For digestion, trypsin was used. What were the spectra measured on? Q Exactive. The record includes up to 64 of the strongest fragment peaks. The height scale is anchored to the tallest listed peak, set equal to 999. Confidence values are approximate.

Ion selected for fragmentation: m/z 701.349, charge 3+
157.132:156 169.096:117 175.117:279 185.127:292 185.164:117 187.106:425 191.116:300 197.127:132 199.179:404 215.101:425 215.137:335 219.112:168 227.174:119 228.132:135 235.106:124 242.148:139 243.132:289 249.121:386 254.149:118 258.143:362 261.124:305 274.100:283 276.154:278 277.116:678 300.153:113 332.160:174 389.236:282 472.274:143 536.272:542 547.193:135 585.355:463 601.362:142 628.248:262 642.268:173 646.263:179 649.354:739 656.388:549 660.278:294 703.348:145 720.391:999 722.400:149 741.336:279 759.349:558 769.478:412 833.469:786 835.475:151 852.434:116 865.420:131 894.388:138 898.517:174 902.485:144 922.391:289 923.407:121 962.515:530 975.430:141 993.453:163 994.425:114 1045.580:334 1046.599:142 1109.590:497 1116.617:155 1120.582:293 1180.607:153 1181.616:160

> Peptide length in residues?
19 residues long.

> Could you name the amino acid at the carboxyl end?
K (lysine).

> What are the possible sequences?
VDGTSDALYAFELALM(ox)LEK
P(correct): 0.99

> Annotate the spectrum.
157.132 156 internal-AL-28
169.096 117 ?
175.117 279 ?
185.127 292 internal-AL
185.164 117 ?
187.106 425 a2
191.116 300 internal-AF-28
197.127 132 ?
199.179 404 ?
215.101 425 b2
215.137 335 internal-EL-28
219.112 168 internal-AF
227.174 119 ?
228.132 135 ?
235.106 124 internal-YA
242.148 139 ?
243.132 289 internal-EL
249.121 386 internal-FE-28
254.149 118 ?
258.143 362 y2-18
261.124 305 internal-LM(ox)
274.100 283 internal-DGT
276.154 278 y2
277.116 678 internal-FE
300.153 113 internal-DAL
332.160 174 internal-ALM(ox)
389.236 282 y3
472.274 143 y4-64
536.272 542 y4
547.193 135 ?
585.355 463 y5-64
601.362 142 ?
628.248 262 b7-18
642.268 173 ?
646.263 179 b7
649.354 739 y5
656.388 549 y6-64
660.278 294 ?
703.348 145 ?
720.391 999 y6
722.400 149 ?
741.336 279 b8-18
759.349 558 b8
769.478 412 y7-64
833.469 786 y7
835.475 151 ?
852.434 116 ?
865.420 131 y15^2+
894.388 138 ?
898.517 174 y8-64
902.485 144 ?
922.391 289 b9
923.407 121 ?
962.515 530 y8
975.430 141 b10-18
993.453 163 b10
994.425 114 ?
1045.580 334 y9-64
1046.599 142 ?
1109.590 497 y9
1116.617 155 y10-64
1120.582 293 ?
1180.607 153 y10
1181.616 160 y10 iso1

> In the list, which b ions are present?
b2, b7, b8, b9 and b10.

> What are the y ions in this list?
y2, y3, y4, y5, y6, y7, y8, y9, y10 and y15.

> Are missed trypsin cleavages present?
None were missed.